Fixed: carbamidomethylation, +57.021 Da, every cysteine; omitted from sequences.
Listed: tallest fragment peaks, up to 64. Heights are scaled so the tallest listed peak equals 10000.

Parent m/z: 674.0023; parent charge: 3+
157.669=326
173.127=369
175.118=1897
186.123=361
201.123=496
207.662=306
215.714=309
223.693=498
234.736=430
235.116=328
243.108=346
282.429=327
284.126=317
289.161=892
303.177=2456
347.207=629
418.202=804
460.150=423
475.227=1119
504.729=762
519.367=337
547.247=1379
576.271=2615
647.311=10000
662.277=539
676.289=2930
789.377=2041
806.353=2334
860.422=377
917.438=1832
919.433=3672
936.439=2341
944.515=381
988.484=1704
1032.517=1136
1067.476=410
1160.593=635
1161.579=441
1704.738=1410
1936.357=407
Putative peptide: KAFPSCDLIAGNVATGDGAR 0.99
Modifications: only the fixed ones | Elemental formula: C85H138N26O29S | Precursor mass error: +0.3 ppm | Cleavages seen: 12 of 19 | Protein: Inosine-5'-monophosphate dehydrogenase (guaB, A0A060HU17) | Location: 262-281 | Organism: Nitrososphaera viennensis | Precursor neutral mass: 2018.985 Da | Residues whose order the peaks leave open: K1-F3, P4-D7, N12-V13, G18-A19
Ions assigned: 175.12 = y1; 243.11 = internal AGN; 303.18 = y3; 347.21 = b3; 418.20 = y4; 460.15 = internal PSCD; 475.23 = y5; 576.27 = y6; 647.31 = y7; 806.35 = b7; 860.42 = y9; 917.44 = y10; 919.43 = b8; 988.48 = y11; 1032.52 = b9; 1160.59 = b11

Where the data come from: This sample is of Nitrososphaera viennensis EN76 origin. Conditions of this sample: strain: EN76; material: cells; treatment: copper limitation (TETA chelator); time: 13 days; extract: TRIzol protein extract. Protease for the digest: trypsin. Instrument | Q Exactive Plus. Peaks come from MaxQuant's processed lists, in which most multiply charged fragments are given as 1+.